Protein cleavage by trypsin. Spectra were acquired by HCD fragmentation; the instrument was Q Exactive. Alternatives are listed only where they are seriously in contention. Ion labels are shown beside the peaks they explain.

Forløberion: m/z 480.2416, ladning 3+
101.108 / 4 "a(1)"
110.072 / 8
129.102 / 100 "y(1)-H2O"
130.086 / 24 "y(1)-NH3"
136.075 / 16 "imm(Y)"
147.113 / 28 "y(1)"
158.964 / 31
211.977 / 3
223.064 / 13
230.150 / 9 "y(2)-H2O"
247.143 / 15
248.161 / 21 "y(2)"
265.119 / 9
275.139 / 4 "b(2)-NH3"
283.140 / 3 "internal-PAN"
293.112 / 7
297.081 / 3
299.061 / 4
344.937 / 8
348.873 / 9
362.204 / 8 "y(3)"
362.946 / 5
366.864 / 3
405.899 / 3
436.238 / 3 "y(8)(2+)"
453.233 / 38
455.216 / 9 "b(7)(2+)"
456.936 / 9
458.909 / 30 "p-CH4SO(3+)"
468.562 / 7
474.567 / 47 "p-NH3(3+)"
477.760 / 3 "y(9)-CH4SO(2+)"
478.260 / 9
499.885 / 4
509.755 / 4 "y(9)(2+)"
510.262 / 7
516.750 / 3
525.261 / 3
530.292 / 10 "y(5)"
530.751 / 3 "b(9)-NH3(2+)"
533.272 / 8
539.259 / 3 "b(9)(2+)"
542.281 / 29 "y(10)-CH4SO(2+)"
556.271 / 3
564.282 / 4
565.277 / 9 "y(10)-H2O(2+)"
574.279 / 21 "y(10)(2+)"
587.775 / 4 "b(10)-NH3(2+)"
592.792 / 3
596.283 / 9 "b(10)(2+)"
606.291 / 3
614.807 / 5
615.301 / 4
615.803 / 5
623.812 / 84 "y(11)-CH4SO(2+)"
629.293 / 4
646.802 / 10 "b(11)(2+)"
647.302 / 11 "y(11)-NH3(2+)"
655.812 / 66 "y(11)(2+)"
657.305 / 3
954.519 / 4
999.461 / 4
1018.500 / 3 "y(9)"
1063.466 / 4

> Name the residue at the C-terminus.
Lysine (K).

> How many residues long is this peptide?
Residues: 12.

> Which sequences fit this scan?
KYEM[Oxidation]GRQPANTK
Probability correct: 99%
Also possible: n/a